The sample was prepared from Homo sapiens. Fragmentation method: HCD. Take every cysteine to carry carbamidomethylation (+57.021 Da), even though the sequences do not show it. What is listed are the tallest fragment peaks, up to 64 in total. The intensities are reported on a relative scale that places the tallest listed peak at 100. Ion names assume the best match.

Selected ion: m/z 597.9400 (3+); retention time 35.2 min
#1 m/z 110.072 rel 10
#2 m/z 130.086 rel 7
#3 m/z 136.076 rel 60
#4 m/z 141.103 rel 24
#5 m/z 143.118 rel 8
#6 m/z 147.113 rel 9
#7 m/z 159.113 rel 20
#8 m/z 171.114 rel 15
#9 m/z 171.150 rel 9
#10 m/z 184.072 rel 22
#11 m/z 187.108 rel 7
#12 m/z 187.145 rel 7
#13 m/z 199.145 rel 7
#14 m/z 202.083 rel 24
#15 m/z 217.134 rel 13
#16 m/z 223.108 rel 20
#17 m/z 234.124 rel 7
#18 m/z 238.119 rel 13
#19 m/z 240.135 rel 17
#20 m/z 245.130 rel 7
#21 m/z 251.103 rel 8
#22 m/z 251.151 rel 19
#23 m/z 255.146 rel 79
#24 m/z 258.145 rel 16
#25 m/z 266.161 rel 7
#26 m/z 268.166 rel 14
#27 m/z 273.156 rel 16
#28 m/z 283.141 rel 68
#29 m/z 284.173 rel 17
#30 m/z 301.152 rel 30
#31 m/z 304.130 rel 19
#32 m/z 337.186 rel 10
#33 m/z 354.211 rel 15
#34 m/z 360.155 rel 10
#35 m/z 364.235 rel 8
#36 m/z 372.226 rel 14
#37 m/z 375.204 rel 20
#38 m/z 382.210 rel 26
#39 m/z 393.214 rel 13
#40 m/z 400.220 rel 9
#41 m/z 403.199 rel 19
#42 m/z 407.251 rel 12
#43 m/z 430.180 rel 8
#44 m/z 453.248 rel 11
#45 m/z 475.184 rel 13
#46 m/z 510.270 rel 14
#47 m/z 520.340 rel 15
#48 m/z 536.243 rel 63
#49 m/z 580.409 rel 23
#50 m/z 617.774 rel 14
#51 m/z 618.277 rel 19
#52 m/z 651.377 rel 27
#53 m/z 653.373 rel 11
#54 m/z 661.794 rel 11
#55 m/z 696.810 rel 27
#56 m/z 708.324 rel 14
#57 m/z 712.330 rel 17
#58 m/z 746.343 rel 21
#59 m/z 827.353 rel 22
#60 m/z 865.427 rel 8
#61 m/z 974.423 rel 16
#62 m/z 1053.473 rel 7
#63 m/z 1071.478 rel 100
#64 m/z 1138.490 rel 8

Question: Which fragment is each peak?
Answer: {"y1": 147.113, "y2": 284.173, "y4": 510.270, "y6": 712.330, "y7": 827.353, "y8": 974.423, "y9": 1071.478, "y9(2+)": 536.243, "y10(2+)": 617.774, "y12(2+)": 696.810, "y13(2+)": 746.343, "b3": 202.083, "b4": 301.152, "b5": 400.220, "y1-17": 130.086, "y2-18": 266.161, "y9-18": 1053.473, "b3-18": 184.072, "b4-18": 283.141, "b5-18": 382.210, "b6-18": 453.248, "a4": 273.156, "a5": 372.226, "internal VA-28": 143.118, "internal SV-28": 159.113, "internal VA": 171.114, "internal VV-28": 171.150, "internal SV": 187.108, "internal VV": 199.145, "internal PF-28": 217.134, "internal SY-28": 223.108, "internal VAS-18": 240.135, "internal PF": 245.130, "internal SY": 251.103, "internal VAS": 258.145, "internal PFD": 360.155, "internal PFDD": 475.184, "imm. H": 110.072, "imm. Y": 136.076, "y10(2+)+i": 618.277}

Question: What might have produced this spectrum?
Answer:
#1 GGSVVASYPFDDSPEHK (prob. 0.90)
Likely interfering peptide: RIHLMPSMNPDGYEK (3+), giving b3 407.251, b4 520.340, b5 651.377, y6 708.324